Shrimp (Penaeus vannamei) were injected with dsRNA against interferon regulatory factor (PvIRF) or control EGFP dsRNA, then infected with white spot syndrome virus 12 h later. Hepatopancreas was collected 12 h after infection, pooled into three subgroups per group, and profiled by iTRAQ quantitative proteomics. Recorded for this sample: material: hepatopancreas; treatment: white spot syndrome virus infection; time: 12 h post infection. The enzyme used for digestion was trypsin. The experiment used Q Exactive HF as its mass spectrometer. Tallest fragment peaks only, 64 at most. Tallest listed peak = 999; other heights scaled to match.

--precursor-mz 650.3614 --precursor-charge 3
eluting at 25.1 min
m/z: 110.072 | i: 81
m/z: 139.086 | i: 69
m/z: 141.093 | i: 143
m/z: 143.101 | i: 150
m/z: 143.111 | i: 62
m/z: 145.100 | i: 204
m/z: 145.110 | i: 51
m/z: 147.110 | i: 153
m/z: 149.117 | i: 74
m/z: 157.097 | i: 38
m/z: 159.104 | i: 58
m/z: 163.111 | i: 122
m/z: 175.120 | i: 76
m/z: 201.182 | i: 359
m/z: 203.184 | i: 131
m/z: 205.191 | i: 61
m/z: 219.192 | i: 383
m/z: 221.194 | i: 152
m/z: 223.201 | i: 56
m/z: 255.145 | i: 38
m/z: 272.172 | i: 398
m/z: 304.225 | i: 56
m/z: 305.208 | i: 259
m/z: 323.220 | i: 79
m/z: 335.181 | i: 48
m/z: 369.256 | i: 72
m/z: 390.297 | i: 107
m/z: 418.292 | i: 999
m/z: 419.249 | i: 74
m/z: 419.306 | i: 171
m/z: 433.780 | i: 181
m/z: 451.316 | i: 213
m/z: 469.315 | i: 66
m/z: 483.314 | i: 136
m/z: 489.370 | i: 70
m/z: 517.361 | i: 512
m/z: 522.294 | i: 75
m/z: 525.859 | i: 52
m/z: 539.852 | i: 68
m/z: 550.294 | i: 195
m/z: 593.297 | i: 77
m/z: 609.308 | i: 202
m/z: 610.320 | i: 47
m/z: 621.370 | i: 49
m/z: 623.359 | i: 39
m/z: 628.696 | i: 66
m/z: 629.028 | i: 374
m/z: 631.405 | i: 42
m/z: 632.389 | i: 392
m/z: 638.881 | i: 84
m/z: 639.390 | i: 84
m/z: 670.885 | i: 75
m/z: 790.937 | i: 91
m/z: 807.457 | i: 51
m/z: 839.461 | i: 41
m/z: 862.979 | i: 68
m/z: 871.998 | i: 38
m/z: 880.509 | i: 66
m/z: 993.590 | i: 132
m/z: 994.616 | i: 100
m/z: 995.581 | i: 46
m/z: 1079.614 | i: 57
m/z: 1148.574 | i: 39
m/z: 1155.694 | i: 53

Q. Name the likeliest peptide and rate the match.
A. [iTRAQ8plex]-K[iTRAQ8plex]EVIM[Oxidation]DHAEPR
P(correct): 99%

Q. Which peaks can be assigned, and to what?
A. 110.072: imm H | 175.120: y1 | 255.145: y2-NH3 | 272.172: y2 | 369.256: b1^2 | 433.780: b2^2 | 483.314: b3^2 | 539.852: b4^2 | 609.308: y5 | 629.028: precursor-CH4SO^3 | 670.885: b6^2 | 839.461: b9^2

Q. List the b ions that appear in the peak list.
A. b1, b2, b3, b4, b6 and b9.

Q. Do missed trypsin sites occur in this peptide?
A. The number of missed sites is 1: after K1.